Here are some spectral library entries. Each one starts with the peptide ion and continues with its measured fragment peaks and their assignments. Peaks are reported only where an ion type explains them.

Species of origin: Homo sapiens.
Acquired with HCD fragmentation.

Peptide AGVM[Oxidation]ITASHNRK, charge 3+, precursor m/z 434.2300
  m/z: 110.072 int: 4 id: immonium H
  m/z: 129.066 int: 10 id: b2
  m/z: 129.103 int: 30 id: y1-H2O
  m/z: 157.098 int: 10 id: int GV
  m/z: 197.129 int: 5 id: int IT-H2O
  m/z: 215.140 int: 3 id: int IT
  m/z: 228.135 int: 13 id: b3
  m/z: 233.133 int: 23 id: int M[Oxidation]I-CO
  m/z: 247.111 int: 8 id: int VM[Oxidation]
  m/z: 261.128 int: 9 id: int M[Oxidation]I
  m/z: 277.662 int: 5 id: y4^2+
  m/z: 304.134 int: 10 id: int GVM[Oxidation]
  m/z: 321.177 int: 8 id: y5^2+
  m/z: 356.698 int: 9 id: y6^2+
  m/z: 358.524 int: 3 id: y9^3+
  m/z: 362.175 int: 5 id: int M[Oxidation]IT
  m/z: 375.170 int: 6 id: b4
  m/z: 391.547 int: 13 id: y10^3+
  m/z: 398.216 int: 6 id: y7-H2O^2+
  m/z: 407.221 int: 34 id: y7^2+
  m/z: 410.554 int: 3 id: y11^3+
  m/z: 412.899 int: 7 id: precursor-CH4SO^3+
  m/z: 417.259 int: 11 id: y3
  m/z: 454.759 int: 4 id: y8-H2O^2+
  m/z: 463.763 int: 50 id: y8^2+
  m/z: 488.257 int: 2 id: b5
  m/z: 505.282 int: 47 id: y9-CH4SO^2+
  m/z: 528.274 int: 9 id: y9-H2O^2+
  m/z: 537.281 int: 100 id: y9^2+
  m/z: 554.319 int: 14 id: y4
  m/z: 583.328 int: 21 id: y11-CH4SO^2+
  m/z: 586.814 int: 10 id: y10^2+
  m/z: 615.326 int: 24 id: y11^2+
  m/z: 641.348 int: 20 id: y5
  m/z: 712.386 int: 25 id: y6
  m/z: 796.414 int: 2 id: y7-NH3
  m/z: 813.434 int: 40 id: y7
  m/z: 926.514 int: 10 id: y8
Probability: 90%

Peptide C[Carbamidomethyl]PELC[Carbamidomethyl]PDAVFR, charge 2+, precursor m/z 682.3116
  m/z: 120.081 int: 28 id: immonium F
  m/z: 133.043 int: 28 id: a1
  m/z: 175.119 int: 18 id: y1
  m/z: 199.108 int: 9 id: int PE-CO
  m/z: 227.103 int: 19 id: int PE
  m/z: 230.095 int: 9 id: a2
  m/z: 240.080 int: 9 id: b2-H2O
  m/z: 258.090 int: 25 id: b2
  m/z: 274.122 int: 8 id: int LC[Carbamidomethyl]
  m/z: 284.125 int: 7 id: int PDA
  m/z: 322.187 int: 7 id: y2
  m/z: 340.185 int: 12 id: int PEL
  m/z: 387.133 int: 78 id: b3
  m/z: 432.704 int: 7 id: y7^2+
  m/z: 472.221 int: 15 id: a4
  m/z: 492.293 int: 31 id: y4
  m/z: 500.218 int: 23 id: b4
  m/z: 602.294 int: 19 id: y10^2+
  m/z: 660.247 int: 7 id: b5
  m/z: 673.306 int: 27 id: precursor-H2O^2+
  m/z: 704.371 int: 100 id: y6
  m/z: 864.403 int: 79 id: y7
  m/z: 977.482 int: 37 id: y8
  m/z: 1088.513 int: 6 id: y9-H2O
  m/z: 1106.530 int: 25 id: y9
Probability: 99%